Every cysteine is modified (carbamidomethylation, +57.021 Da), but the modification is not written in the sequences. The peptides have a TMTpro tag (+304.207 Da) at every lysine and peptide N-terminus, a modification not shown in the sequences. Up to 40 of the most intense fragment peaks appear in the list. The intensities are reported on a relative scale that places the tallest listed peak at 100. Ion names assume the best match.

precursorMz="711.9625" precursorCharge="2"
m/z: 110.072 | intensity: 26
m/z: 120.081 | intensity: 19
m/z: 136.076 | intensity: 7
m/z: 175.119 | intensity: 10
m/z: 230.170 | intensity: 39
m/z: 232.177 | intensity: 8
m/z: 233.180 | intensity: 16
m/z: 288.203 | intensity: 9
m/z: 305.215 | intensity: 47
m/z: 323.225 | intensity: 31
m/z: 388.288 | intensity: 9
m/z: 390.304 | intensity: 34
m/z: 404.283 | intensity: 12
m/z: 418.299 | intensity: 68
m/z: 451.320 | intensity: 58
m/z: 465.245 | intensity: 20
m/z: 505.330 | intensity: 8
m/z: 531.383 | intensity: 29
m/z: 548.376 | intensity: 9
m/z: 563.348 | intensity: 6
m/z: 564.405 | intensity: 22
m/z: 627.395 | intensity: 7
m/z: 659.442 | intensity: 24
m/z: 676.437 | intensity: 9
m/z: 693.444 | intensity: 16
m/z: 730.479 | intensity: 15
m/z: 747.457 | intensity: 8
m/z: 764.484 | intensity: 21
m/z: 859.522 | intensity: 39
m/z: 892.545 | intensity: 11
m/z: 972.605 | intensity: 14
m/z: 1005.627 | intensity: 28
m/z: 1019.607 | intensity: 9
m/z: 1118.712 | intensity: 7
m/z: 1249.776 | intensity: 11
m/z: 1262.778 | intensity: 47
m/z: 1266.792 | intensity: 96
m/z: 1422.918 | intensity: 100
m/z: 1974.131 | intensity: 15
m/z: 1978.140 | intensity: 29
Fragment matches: cleaved tag at 305.215 | a1 at 390.304 | b1 at 418.299 | y1 at 451.320 | b2 at 531.383 | y2 at 564.405 | b3 at 659.442 | y3 at 693.444 | b4 at 730.479 | y4-NH3 at 747.457 | y4 at 764.484 | b5 at 859.522 | y5 at 892.545 | b6 at 972.605 | y6 at 1005.627 | p at 1422.918
Peptide: LLQAEIK
Match confidence: high
Elemental formula: C53[13C]14H117N11[15N]4O17 | Theoretical neutral mass: 1421.9103 Da | Mass error: +0.1 ppm | Intensity explained: 54% | Source protein: LOW QUALITY PROTEIN: voltage-dependent calcium channel subunit alpha-2/delta-2 (CACNA2D2, A0A9F5MX28) | Taxon: Python bivittatus | Precursor neutral mass: 1421.910 Da | Residues whose order the peaks leave open: none

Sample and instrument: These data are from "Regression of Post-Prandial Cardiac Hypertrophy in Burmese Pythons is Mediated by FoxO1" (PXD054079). Material from Python bivittatus was analysed. Digested with trypsin. Instrument = Q Exactive HF-X. Where isotope peaks gave a fragment's charge, it was converted to its singly charged m/z.